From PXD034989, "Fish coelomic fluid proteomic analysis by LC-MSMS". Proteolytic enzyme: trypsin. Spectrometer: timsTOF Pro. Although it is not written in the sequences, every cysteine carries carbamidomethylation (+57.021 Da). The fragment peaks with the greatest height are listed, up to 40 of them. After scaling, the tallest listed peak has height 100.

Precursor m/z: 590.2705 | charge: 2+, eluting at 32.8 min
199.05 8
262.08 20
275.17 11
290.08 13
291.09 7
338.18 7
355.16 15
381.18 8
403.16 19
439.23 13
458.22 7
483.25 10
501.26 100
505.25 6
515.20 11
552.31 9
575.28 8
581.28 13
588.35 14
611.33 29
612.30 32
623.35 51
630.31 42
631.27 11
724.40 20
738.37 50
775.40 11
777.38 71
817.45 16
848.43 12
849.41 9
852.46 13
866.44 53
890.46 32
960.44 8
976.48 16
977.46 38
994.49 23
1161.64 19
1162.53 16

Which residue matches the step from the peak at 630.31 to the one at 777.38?
Spacing 147.07 -> phenylalanine (F), residue mass 147.07.

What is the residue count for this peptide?
10 residues.

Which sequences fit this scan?
  CEIFEPEGAK (prob. 99%)

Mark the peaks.
262.08 a2
275.17 y3
290.08 b2
355.16 int(PEGA)
403.16 b3
483.25 y5-18
501.26 y5
612.30 y6-18
630.31 y6
777.38 y7
890.46 y8

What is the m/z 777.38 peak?
What appears at m/z 777.38 is y7, namely the last 7 residues (FEPEGAK), charge 1+.

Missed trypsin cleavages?
Zero missed sites.

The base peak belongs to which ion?
m/z 501.26 is identified as y5, representing the last 5 residues (PEGAK), charge 1+.